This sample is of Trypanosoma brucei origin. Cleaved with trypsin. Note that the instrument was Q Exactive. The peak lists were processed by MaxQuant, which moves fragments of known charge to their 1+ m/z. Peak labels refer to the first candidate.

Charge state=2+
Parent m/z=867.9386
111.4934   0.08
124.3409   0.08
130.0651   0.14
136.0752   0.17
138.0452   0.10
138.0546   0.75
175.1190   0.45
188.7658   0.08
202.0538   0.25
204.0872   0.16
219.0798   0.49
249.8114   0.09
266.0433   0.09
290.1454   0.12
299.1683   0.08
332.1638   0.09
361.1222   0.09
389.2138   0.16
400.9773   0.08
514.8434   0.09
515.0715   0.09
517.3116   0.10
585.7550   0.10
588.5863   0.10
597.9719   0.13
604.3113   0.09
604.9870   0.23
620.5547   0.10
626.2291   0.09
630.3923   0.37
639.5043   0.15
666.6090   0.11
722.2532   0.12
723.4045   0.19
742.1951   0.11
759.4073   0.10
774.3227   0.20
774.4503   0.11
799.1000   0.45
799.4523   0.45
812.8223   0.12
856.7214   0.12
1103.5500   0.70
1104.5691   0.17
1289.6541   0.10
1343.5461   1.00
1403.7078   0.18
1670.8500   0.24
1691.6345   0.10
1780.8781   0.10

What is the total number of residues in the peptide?
Peptide length = 15 residues.

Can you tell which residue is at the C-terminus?
R (arginine).

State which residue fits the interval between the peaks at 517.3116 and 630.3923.
Observed 113.0807, residue mass 113.0841, matched to leucine or isoleucine (L/I).

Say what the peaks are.
y1 +R at 175.1190 | y2 +D at 290.1454 | y3 +V at 389.2138 | y4 +K at 517.3116 | y5 +L at 630.3923 | y11 at 1289.6541 | y12 +N at 1403.7078 | b2 +AM(ox) at 219.0798 | b3 +L at 332.1638

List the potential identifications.
AM(ox)LNSVTQEDLKVDR
Match confidence: very strong
Also possible: -